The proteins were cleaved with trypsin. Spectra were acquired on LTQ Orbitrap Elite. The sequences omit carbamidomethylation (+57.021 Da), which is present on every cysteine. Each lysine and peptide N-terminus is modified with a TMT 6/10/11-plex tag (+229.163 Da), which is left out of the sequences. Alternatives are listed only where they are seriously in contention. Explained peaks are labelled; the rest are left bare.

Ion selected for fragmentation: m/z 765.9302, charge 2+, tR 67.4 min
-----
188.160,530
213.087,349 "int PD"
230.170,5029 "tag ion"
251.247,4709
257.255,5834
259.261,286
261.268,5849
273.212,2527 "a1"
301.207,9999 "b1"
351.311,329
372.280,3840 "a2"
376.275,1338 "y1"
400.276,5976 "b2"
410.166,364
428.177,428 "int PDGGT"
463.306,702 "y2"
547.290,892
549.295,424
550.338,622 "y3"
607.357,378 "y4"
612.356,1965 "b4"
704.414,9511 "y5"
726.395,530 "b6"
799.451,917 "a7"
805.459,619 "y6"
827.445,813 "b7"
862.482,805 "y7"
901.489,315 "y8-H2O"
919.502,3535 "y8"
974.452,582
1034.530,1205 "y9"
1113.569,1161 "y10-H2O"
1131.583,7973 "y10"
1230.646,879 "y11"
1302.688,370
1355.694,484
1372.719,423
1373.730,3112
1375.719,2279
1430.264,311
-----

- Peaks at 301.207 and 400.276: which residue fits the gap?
  Peak-to-peak difference 99.069; matches valine (V), residue mass 99.068.

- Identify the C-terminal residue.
  Lysine [K].

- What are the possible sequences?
  1. AVPDGGTPGSSK [0.99]

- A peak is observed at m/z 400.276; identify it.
  m/z 400.276 corresponds to b2, i.e. the first 2 residues (AV), charge 1+.

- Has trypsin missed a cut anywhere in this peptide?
  Count: 0.